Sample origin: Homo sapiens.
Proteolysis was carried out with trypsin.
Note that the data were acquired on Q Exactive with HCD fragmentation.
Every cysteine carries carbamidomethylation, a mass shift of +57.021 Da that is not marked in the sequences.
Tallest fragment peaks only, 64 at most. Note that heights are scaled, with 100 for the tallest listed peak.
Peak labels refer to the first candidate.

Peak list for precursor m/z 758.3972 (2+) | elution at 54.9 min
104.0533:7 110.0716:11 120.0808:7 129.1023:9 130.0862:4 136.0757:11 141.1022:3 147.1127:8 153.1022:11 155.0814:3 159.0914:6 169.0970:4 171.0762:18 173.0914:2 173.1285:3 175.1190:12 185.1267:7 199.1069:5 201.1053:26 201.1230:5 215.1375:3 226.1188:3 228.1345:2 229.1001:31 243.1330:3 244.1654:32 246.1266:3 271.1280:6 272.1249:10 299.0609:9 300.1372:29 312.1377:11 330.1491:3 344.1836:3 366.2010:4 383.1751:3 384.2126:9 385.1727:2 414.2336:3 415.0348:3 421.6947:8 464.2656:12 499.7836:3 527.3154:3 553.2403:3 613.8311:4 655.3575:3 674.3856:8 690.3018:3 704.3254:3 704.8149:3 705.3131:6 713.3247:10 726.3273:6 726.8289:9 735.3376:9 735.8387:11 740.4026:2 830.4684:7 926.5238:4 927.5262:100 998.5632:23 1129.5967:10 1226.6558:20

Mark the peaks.
immonium M: 104.0533
immonium F: 120.0808
internal AP-CO: 141.1022
internal PG: 155.0814
internal AP: 169.0970
b2-H2O: 171.0762
y1: 185.1267
internal TP: 199.1069
internal PM-CO: 201.1053
internal LT: 215.1375
internal APG: 226.1188
internal PM: 229.1001
b3-H2O: 272.1249
internal PMA: 300.1372
internal TPM-H2O: 312.1377
internal TPM: 330.1491
y3: 414.2336
y8++: 464.2656
y9++: 499.7836
y4: 527.3154
y11++: 613.8311
y5: 674.3856
y7: 830.4684
y8: 927.5262
y9: 998.5632
y10: 1129.5967
y11: 1226.6558

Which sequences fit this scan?
* STTPMAPGVFLTQR(+10) 99%

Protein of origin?
Histone lysine demethylase PHF8 (PHF8, Q9UPP1), residues 1005 to 1018.

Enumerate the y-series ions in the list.
y1, y3, y4, y5, y7, y8, y9, y10 and y11.

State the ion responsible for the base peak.
m/z 927.5262, ion y8, the last 8 residues (PGVFLTQR), charge 1+.

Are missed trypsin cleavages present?
None were missed.